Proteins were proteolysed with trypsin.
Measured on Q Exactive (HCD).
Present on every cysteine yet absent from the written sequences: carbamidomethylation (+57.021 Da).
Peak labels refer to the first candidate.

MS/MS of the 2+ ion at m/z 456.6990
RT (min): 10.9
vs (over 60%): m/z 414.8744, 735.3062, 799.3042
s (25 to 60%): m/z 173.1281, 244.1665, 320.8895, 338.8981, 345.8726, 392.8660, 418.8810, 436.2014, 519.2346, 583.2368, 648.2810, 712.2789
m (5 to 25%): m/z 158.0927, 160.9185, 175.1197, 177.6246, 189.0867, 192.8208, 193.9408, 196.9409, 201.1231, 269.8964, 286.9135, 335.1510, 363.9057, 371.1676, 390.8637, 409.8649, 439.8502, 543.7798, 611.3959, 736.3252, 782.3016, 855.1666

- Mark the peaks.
  158.0927 -> y1-NH3, 173.1281 -> a2, 175.1197 -> y1, 201.1231 -> b2, 335.1510 -> y2, 436.2014 -> y3, 519.2346 -> y4-CH4SO, 583.2368 -> y4, 648.2810 -> y5-CH4SO, 712.2789 -> y5, 799.3042 -> y6

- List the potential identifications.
  * LSEM(ox)TCR: 99%

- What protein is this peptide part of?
  Proteasome subunit alpha type (LOC104234550, A0A1U7X9Y2, Nicotiana sylvestris), residues 181 to 187 (not unique: other genes encoding it, 4).

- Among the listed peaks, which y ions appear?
  y1, y2, y3, y4, y5 and y6.

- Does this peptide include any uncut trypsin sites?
  No site was missed.